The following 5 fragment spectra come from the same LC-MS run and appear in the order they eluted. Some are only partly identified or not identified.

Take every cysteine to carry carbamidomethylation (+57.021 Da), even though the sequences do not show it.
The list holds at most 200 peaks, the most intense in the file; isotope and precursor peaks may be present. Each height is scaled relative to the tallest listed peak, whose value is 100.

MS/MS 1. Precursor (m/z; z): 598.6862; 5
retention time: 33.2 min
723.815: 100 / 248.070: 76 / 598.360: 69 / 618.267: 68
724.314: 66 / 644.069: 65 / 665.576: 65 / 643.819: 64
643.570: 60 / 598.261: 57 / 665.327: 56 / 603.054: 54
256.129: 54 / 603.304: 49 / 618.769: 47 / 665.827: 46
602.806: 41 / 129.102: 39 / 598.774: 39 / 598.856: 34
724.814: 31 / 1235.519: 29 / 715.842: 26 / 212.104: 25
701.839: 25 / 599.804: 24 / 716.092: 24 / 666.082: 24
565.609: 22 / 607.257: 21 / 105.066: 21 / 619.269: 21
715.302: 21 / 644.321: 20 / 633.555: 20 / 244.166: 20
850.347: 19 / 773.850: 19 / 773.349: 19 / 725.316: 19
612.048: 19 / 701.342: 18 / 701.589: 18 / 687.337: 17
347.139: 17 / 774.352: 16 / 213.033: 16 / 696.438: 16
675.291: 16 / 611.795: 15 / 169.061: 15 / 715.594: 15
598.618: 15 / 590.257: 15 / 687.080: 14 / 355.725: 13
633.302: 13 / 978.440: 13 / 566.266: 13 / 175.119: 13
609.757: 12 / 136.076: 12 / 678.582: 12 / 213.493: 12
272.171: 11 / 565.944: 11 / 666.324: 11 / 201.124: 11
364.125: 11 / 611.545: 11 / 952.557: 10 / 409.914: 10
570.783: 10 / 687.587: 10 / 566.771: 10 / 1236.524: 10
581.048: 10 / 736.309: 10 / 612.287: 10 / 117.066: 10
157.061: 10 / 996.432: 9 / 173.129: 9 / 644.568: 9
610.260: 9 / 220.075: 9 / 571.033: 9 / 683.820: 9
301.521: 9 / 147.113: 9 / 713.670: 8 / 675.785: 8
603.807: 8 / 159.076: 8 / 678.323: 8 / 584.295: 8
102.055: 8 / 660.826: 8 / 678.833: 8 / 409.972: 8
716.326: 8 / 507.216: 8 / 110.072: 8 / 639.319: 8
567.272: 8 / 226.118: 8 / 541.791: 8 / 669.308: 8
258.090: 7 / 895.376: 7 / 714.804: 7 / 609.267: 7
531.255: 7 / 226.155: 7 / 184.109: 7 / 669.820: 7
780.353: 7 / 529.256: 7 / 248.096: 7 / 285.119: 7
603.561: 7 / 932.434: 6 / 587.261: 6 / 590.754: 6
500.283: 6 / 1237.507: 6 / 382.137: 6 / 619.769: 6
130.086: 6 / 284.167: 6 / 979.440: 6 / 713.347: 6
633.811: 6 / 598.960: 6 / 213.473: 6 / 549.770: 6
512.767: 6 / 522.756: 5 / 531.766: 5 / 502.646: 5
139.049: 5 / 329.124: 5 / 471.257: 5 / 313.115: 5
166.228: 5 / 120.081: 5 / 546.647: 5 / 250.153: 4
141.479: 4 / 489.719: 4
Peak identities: -
Match: unassigned

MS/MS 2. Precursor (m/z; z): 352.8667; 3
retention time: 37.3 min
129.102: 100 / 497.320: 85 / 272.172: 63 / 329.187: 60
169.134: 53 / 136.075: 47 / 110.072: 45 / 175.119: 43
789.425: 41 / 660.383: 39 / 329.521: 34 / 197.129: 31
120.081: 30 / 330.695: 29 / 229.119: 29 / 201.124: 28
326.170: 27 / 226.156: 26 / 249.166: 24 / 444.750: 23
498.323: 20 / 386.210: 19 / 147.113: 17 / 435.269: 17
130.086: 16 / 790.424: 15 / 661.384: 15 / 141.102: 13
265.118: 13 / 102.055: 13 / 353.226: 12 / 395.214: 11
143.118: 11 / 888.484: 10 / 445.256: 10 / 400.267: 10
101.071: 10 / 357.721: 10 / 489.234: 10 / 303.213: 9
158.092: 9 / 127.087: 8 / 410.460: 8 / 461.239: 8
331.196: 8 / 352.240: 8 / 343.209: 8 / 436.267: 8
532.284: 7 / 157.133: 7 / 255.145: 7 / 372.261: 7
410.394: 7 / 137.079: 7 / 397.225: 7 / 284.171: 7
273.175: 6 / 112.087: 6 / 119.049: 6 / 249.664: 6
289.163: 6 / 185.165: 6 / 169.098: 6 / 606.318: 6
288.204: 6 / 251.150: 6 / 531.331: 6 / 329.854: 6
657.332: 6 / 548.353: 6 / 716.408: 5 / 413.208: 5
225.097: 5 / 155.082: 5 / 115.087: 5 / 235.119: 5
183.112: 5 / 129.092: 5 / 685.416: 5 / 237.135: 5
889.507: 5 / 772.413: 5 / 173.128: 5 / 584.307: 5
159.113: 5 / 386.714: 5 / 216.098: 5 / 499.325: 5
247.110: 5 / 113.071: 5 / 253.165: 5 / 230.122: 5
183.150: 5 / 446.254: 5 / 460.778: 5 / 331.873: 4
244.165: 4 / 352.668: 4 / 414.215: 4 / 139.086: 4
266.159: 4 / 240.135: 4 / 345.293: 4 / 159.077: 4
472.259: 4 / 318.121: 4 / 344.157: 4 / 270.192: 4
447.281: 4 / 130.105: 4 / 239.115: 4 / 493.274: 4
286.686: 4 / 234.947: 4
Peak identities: -
Match: unknown

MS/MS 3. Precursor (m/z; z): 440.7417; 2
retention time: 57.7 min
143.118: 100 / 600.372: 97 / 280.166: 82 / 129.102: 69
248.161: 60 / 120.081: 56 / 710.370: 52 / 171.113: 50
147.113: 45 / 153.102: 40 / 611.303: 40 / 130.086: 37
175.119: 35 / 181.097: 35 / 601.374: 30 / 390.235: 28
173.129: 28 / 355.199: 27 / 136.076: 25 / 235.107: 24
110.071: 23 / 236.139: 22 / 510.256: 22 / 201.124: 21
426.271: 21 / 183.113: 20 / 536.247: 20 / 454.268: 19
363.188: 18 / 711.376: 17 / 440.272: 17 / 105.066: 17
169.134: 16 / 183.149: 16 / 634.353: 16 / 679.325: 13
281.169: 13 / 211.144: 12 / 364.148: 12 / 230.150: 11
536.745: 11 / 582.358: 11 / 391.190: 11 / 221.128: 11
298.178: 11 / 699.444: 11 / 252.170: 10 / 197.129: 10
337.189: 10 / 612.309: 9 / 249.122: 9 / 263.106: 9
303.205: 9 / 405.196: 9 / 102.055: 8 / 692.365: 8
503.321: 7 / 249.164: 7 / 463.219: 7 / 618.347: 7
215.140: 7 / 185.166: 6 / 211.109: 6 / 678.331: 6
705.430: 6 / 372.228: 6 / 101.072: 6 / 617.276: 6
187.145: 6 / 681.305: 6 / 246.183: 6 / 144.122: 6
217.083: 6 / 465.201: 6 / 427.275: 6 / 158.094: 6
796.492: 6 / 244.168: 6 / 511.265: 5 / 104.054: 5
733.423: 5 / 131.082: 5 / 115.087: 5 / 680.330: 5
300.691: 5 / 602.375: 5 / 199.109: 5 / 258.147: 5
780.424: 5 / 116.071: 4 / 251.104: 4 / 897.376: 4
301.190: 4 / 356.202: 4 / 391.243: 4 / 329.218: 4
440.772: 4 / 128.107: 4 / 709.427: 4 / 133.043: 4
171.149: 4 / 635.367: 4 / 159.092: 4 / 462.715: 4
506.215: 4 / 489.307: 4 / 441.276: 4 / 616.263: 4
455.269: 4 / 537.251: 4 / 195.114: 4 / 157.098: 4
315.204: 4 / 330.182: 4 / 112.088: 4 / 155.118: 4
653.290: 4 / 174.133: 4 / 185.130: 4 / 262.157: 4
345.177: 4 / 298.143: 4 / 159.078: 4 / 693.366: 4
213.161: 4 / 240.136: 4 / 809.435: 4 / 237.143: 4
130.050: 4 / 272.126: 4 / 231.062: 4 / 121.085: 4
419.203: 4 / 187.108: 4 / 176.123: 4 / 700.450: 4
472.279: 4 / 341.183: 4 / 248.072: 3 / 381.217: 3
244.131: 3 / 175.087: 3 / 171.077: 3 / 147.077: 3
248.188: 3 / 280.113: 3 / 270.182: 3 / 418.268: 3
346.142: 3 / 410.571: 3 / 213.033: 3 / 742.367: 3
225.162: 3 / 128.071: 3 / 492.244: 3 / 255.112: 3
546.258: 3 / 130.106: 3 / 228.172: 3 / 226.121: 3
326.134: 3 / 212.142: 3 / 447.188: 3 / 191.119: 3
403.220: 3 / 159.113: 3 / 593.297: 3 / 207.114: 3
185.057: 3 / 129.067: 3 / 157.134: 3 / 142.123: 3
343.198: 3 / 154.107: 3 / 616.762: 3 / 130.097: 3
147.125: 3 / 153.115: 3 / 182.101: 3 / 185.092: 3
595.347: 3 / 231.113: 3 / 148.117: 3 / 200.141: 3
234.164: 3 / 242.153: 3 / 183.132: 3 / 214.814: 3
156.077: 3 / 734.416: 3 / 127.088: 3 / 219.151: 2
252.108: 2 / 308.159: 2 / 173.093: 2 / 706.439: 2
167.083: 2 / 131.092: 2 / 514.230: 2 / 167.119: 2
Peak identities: a2 at 143.118; y1-H2O at 129.102; y2 at 248.161; immonium F at 120.081; y6 at 710.370; b2 at 171.113; y1 at 147.113; b2-H2O at 153.102; y5 at 611.303; y1-NH3 at 130.086; y4 at 510.256; y3 at 363.188; y6+i at 711.376; internal TFD at 364.148; y2-H2O at 230.150; b3-H2O at 252.170; y5+i at 612.309; y6-H2O at 692.365; y2+i at 249.164; internal VTFD at 463.219; a2+i at 144.122; internal TFDT at 465.201; y3-H2O at 345.177; y6-H2O+i at 693.366; y7 at 809.435; immonium F+i at 121.085; b3 at 270.182; internal TFD-H2O at 346.142; y4-H2O at 492.244; y5-H2O at 593.297; b2-H2O+i at 154.107; y1+i at 148.117
Match: AVVTFDTK
Match probability: 98%
Lower-ranked matches: n/a
Theoretical neutral mass: 879.4702 Da; Intensity explained: 35%

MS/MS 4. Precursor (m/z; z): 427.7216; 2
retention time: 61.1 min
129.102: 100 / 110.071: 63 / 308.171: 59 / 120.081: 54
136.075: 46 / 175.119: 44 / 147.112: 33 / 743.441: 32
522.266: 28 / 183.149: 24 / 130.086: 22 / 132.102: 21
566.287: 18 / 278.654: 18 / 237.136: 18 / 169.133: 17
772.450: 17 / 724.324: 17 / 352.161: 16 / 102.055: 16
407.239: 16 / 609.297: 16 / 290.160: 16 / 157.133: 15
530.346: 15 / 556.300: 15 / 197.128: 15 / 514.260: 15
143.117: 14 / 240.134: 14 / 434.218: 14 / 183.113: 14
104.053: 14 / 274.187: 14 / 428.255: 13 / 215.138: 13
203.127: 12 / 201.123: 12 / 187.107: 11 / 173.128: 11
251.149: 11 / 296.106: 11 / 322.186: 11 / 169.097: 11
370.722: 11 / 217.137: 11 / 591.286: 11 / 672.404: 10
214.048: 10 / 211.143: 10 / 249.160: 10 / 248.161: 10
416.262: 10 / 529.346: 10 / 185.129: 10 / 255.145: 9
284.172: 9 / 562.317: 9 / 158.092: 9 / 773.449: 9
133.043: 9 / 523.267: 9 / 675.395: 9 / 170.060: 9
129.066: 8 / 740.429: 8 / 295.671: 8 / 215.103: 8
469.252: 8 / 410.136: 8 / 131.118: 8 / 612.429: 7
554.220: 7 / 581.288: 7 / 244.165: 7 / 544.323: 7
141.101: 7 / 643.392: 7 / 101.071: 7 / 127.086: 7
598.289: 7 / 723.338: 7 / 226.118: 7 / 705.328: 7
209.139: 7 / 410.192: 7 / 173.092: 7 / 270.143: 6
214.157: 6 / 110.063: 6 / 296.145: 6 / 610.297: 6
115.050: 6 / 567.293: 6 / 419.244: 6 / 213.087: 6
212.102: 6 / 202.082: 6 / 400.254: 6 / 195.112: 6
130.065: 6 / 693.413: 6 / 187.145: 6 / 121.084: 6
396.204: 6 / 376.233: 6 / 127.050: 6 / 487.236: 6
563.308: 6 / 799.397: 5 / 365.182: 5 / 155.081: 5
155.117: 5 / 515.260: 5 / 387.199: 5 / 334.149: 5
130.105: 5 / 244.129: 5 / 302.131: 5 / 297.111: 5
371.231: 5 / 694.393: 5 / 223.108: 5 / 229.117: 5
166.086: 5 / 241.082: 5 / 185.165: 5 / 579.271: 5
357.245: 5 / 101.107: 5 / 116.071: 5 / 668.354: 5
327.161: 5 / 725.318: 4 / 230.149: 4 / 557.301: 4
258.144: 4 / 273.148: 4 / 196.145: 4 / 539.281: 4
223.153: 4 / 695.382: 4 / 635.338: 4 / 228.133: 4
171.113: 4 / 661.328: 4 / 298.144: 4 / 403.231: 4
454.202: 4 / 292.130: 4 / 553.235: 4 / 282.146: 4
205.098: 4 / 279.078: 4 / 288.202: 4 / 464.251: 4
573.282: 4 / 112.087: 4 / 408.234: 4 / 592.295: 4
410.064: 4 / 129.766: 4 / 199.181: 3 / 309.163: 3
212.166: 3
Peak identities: immonium H at 110.071; b3 at 308.171; b5 at 522.266; y1 at 132.102; b4 at 407.239; b6 at 609.297; b3-H2O at 290.160; a2 at 143.117; b6-H2O at 591.286; b5+i at 523.267; b7 at 723.338; b7-H2O at 705.328; b6-H2O²⁺ at 296.145; b6+i at 610.297; y2-NH3 at 229.117; y2-H2O at 228.133; b2 at 171.113
Match: GLHVDSNL
Match probability: 65%
Lower-ranked matches: n/a

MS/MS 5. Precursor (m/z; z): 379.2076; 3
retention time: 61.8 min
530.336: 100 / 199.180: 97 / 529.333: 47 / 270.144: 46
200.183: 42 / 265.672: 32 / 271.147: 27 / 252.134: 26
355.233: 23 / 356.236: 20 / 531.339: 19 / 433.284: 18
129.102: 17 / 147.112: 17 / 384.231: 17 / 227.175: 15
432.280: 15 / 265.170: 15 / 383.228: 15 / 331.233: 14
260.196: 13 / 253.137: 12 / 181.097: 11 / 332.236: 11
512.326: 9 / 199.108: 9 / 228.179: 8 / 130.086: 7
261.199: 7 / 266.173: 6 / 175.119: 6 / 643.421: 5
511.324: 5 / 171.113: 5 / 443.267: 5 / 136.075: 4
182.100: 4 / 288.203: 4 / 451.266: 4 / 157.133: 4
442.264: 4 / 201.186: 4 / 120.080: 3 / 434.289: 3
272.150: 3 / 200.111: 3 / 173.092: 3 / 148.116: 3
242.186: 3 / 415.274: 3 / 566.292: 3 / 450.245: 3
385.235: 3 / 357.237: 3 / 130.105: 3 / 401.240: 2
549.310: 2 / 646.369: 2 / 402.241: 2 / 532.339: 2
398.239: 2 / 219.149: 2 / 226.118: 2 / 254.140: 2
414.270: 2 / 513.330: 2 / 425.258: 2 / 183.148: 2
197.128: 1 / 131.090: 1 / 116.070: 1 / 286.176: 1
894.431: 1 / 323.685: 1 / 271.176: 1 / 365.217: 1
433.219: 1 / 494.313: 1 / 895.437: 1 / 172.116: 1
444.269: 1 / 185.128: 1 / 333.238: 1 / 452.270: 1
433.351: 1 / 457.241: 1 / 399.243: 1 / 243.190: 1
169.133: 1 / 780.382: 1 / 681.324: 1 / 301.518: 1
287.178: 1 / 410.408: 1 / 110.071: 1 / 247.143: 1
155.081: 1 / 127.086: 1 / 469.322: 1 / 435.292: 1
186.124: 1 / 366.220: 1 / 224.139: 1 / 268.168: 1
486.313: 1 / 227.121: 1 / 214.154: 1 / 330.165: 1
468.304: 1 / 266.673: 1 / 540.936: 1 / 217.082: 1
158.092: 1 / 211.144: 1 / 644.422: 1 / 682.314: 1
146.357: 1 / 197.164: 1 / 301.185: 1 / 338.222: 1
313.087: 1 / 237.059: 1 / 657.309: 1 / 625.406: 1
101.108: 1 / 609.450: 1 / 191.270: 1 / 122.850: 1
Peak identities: y1 at 175.119; immonium Y at 136.075; y2 at 288.203; y3 at 451.266; b2 at 242.186; y4 at 566.292; b4-H2O²⁺ at 219.149; y7 at 894.431; y2-NH3 at 271.176; y7+i at 895.437; y3+i at 452.270; b2+i at 243.190; y6 at 780.382; y5 at 681.324; y1-NH3 at 158.092; b3-H2O at 338.222; immonium K at 101.108
Match: IKNVDDYLR
Match probability: 90%
Lower-ranked matches: n/a
Theoretical neutral mass: 1134.6033 Da; Intensity explained: 4%; Protein match: plant cystathionine gamma-synthase (DPMN_106854, A0A9D4K5P1)

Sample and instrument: This one is from Dreissena rostriformis bugensis. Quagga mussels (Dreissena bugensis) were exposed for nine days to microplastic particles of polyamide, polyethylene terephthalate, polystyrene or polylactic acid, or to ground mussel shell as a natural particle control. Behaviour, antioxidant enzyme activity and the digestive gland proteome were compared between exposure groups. The sample: material: digestive gland. The digest was prepared with trypsin. Tandem mass spectra were obtained on Q Exactive HF-X.